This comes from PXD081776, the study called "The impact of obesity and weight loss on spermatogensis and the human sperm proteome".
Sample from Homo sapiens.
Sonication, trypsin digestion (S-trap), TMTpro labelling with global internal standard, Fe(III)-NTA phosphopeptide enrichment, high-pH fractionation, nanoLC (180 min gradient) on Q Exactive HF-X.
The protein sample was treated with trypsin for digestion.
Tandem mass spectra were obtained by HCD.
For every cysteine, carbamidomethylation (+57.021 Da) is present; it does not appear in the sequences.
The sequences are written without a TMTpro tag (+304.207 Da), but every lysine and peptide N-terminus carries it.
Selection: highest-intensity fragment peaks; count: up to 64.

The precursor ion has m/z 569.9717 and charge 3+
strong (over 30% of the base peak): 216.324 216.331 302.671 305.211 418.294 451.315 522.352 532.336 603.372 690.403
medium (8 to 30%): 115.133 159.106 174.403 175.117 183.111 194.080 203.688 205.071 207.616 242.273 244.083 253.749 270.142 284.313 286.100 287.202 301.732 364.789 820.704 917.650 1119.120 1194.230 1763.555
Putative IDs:
1. INASTDS(ph)LAK [leaning]
2. INAST(ph)DSLAK [doubtful]
The site of the modification is ambiguous.
Protein's organism: Homo sapiens
Explained peaks for the leading candidate: 451.315 = y1 | 522.352 = y2 | 418.294 = b1 | 532.336 = b2 | 603.372 = b3 | 690.403 = b4 | 305.211 = intact tag